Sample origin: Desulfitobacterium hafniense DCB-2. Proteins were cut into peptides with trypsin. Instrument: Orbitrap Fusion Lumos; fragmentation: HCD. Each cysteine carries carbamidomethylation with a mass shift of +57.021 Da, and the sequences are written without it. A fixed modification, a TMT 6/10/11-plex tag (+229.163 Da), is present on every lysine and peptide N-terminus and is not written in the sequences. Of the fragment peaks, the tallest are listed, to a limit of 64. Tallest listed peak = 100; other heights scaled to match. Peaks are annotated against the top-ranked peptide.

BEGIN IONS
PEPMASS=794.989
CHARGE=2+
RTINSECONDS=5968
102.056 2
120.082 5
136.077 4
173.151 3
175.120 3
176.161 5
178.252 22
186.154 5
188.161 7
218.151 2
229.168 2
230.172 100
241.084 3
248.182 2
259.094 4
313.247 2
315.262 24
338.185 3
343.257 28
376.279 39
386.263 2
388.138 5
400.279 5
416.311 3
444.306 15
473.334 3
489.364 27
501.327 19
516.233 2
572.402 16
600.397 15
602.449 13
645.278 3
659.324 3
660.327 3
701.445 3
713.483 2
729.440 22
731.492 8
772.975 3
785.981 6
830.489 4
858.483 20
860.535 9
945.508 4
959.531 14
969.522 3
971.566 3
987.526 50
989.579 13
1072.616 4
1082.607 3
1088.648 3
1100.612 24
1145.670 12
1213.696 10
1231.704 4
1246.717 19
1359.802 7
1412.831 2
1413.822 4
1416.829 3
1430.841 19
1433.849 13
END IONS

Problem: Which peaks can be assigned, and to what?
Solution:
ion	m/z
y1	376.279
y2	489.364
y3	602.449
y4	731.492
y5	860.535
y6	989.579
y7	1088.648
y8	1145.670
y9	1246.717
b1	343.257
b2	444.306
b3	501.327
b4	600.397
b5	729.440
b6	858.483
b7	987.526
b8	1100.612
b9	1213.696
y4-H2O	713.483
y6-H2O	971.566
b7-H2O	969.522
b8-H2O	1082.607
a1	315.262
a2	416.311
a3	473.334
a4	572.402
a5	701.445
a6	830.489
a7	959.531
a8	1072.616
precursor-H2O^2	785.981
internal EE-H2O	241.084
internal EE	259.094
internal EEE	388.138
immonium E	102.056
whole tag	230.172

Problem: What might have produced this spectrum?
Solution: {"LTGVEEEILK": "very high, 99%"}

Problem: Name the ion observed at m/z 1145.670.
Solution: m/z 1145.670 is due to y8, that is, the last 8 residues (GVEEEILK), charge 1+.

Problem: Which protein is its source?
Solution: GntR domain protein (Dhaf_3404, B8FPJ0), residues 223 to 232.

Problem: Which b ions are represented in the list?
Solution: b1, b2, b3, b4, b5, b6, b7, b8 and b9.